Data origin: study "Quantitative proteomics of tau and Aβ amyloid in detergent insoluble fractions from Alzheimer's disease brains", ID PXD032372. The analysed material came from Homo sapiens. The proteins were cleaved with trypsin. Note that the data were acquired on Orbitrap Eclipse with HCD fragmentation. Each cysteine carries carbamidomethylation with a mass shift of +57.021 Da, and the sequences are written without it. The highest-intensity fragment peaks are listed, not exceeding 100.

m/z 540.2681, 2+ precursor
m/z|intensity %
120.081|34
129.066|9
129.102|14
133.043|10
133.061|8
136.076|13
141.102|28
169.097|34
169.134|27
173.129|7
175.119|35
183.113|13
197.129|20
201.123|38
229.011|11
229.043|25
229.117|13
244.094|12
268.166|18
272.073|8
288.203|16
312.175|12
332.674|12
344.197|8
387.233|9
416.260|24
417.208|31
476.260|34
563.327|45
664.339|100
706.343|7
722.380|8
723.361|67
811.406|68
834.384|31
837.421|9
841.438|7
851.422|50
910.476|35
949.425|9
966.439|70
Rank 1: LDQCFQLR
Posterior probability: 99%
Molecular formula: C46H74N14O14S; Mass error: -1.2 ppm; Matched intensity: 44%; Cleavages seen: 7 of 7; Observed mass: 1078.522 Da; Residues whose order the peaks leave open: none
Marked peaks: 120.081 -> Imm-F, 133.043 -> Imm-C(cam), 175.119 -> y1, 201.123 -> a2, 229.117 -> b2, 244.094 -> internal DQ, 288.203 -> y2, 416.260 -> y3, 563.327 -> y4, 723.361 -> y5, 834.384 -> y6-17, 851.422 -> y6, 949.425 -> y7-17, 966.439 -> y7